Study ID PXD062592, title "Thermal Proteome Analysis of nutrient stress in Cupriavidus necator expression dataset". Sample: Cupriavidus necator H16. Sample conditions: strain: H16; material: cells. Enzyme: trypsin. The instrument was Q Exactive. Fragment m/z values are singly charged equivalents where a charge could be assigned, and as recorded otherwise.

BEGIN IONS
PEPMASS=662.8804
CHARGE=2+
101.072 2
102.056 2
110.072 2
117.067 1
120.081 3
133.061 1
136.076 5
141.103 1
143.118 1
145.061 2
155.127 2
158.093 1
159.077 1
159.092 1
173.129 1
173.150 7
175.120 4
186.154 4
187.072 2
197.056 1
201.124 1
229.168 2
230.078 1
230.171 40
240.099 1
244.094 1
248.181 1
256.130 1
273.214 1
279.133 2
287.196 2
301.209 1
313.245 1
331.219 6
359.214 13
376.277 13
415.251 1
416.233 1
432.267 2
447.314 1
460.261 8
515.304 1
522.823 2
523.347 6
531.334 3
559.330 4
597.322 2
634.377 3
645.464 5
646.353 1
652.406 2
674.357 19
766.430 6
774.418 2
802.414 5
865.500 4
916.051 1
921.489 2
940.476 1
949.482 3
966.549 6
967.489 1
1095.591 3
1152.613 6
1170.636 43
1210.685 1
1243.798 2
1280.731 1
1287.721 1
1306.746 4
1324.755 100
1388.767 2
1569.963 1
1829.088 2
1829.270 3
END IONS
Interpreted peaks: 376.277 y1 +K(tmt) | 523.347 y2 +F | 766.430 y4 +DQ | 865.500 y5 +V | 966.549 y6 +T | 359.214 b1 +(tmt)-E | 460.261 b2 +T | 559.330 b3 +V | 674.357 b4 +D | 802.414 b5 +Q | 949.482 b6 +F | 634.377 y3-NH3 | 331.219 a1 | 432.267 a2 | 531.334 a3 | 774.418 a5 | 921.489 a6 | 1324.755 p | 101.072 Imm-Q | 102.056 Imm-E | 120.081 Imm-F | 230.171 tag ion
Candidate peptides:
1) (tmt)-ETVDQFK(tmt): 0.99
PTMs: a TMT 6/10/11-plex tag on the N-terminus and a TMT 6/10/11-plex tag on K7 | Calculated monoisotopic mass: 1323.7440 Da | Error: +1.7 ppm | Intensity explained: 64% | Specificity: one end was not made by the enzyme